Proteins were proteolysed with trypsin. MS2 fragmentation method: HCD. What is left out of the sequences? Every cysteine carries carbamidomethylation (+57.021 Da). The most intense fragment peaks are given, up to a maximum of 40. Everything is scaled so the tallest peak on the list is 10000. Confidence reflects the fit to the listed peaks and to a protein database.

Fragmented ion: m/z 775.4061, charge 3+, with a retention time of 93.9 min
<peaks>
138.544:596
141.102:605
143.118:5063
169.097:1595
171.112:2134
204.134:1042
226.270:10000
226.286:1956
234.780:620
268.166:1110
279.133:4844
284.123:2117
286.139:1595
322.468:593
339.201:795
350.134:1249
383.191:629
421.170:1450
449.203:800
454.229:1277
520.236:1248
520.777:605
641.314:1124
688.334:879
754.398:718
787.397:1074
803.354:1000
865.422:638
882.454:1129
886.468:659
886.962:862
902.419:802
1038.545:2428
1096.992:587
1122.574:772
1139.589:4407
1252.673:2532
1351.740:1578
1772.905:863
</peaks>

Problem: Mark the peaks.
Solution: y2 +GK = 204.134, y5 +HNW = 641.314, y6 +I = 754.398, y7 +Q = 882.454, y9 +GV = 1038.545, y10 +T = 1139.589, y11 +I = 1252.673, y12 +V = 1351.740, b2 +AV = 171.112, b3 +D = 286.139, b4 +P = 383.191, b5 +A = 454.229, b9 = 902.419, y7-NH3 = 865.422, y10-NH3 = 1122.574, a2 = 143.118, internal PA-CO = 141.102, internal PA = 169.097, internal PAV = 268.166, internal DPA = 284.123, internal PAVA = 339.201, internal ADY = 350.134, internal ADYA = 421.170, internal VADY = 449.203

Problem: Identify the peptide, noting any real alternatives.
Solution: AVDPAVADYAVITGVQIHNWGK (secure, 99%)

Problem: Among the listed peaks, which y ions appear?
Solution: y2, y5, y6, y7, y9, y10, y11 and y12.

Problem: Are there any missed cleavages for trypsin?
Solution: Zero.

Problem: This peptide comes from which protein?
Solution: Low-CO2 inducible protein LCIB (LciB, Q75NZ2, Chlamydomonas reinhardtii), residues 281 to 302 (shared; other genes: 1).